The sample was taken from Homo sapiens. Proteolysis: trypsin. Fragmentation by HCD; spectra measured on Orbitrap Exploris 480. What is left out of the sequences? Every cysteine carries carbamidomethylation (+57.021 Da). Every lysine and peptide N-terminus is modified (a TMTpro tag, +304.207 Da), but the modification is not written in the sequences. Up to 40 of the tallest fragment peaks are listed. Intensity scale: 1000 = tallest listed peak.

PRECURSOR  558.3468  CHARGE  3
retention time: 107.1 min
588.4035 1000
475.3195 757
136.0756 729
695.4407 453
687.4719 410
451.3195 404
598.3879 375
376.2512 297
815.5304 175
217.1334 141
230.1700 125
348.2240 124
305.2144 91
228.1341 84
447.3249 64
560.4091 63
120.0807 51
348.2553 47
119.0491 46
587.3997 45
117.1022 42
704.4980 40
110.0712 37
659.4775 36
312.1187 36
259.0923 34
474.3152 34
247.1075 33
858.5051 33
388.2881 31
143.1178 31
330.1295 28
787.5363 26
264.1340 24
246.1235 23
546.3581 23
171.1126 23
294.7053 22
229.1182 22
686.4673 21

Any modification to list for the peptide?
No modification to report.

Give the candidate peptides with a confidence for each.
AVIVQYPFK
P(correct): 0.99

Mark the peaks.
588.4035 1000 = b3
475.3195 757 = b2
136.0756 729 = immonium Y
695.4407 453 = y3
687.4719 410 = b4
451.3195 404 = y1
598.3879 375 = y2
376.2512 297 = b1
815.5304 175 = b5
217.1334 141 = none
230.1700 125 = none
348.2240 124 = y3(2+)
305.2144 91 = cleaved tag
228.1341 84 = internal-VQ
447.3249 64 = a2
560.4091 63 = a3
120.0807 51 = immonium F
348.2553 47 = a1
119.0491 46 = none
587.3997 45 = none
117.1022 42 = none
704.4980 40 = none
110.0712 37 = none
659.4775 36 = a4
312.1187 36 = none
259.0923 34 = none
474.3152 34 = none
247.1075 33 = none
858.5051 33 = y4
388.2881 31 = none
143.1178 31 = none
330.1295 28 = none
787.5363 26 = a5
264.1340 24 = none
246.1235 23 = none
546.3581 23 = none
171.1126 23 = none
294.7053 22 = none
229.1182 22 = none
686.4673 21 = none

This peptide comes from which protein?
Titin (TTN, Q8WZ42), residues 25422 to 25430.